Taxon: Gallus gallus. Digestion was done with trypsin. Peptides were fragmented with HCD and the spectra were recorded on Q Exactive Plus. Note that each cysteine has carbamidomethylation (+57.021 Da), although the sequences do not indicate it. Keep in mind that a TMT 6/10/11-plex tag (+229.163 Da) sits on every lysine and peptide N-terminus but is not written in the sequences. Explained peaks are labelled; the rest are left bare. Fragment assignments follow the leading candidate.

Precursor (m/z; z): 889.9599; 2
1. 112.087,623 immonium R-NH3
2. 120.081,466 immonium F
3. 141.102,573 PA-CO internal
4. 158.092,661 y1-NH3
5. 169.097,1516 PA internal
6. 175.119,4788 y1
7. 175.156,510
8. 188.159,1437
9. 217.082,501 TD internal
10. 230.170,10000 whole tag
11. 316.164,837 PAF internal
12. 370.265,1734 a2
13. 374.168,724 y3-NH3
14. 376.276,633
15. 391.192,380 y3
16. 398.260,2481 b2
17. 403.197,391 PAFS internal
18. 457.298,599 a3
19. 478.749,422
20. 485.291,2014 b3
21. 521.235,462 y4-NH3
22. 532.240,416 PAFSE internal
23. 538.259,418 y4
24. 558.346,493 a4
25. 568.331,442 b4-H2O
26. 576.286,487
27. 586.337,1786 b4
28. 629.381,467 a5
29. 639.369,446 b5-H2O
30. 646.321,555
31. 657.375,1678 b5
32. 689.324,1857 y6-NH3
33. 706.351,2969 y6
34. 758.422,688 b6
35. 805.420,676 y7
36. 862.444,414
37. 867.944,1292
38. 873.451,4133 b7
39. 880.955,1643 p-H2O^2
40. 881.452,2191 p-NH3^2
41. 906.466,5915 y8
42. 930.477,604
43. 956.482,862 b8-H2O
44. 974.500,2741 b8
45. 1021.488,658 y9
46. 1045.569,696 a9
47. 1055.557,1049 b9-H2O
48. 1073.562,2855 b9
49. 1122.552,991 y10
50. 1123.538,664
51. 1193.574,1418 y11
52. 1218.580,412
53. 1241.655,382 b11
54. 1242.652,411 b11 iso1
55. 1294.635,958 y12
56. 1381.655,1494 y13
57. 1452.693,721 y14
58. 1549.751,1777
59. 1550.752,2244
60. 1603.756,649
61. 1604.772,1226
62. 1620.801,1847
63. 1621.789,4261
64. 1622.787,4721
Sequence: PASTATDTVPAFSER
Match confidence: secure, 99%
Modifications: only the fixed ones | Elemental formula: C74[13C]4H124N19[15N]O27 | Precursor mass error: +0.2 ppm | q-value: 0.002 | Protein match: Staphylococcal nuclease domain-containing protein 1 (Q90XD9) | Organism: Gallus gallus | Neutral mass: 1777.905 Da | Stretches of unproven order: P10-A11, S13-E14